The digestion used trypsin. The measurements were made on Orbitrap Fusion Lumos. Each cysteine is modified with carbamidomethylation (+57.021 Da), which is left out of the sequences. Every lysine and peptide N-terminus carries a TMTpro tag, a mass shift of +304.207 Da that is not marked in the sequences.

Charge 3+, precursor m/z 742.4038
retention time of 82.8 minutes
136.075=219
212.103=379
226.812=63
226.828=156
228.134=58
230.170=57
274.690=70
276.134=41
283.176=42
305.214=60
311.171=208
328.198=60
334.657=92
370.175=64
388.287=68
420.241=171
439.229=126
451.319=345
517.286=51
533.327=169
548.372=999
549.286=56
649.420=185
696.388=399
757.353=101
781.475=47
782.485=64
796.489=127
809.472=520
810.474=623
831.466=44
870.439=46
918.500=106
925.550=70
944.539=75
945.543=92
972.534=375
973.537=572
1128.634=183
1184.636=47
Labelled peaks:
831.47  y8
918.50  y9
1128.63  y11
757.35  b4
870.44  b5
328.20  y3-NH3
305.21  whole tag
First choice: M[+15.9949]M[+15.9949]SALNLPLSGIQSTLGR
Certainty: 0.90
Alternative assignments: none in contention
Mods: oxidation on M1 and oxidation on M2
Chemical formula: C88[13C]7H166N24[15N]2O30S2
Calculated monoisotopic mass: 2224.1880 Da
Error: +0.7 ppm
Matched intensity: 8%
Measured neutral mass: 2224.190 Da
Residues whose order the peaks leave open: M1-A4, N6-L7, P8-L9, G11-R18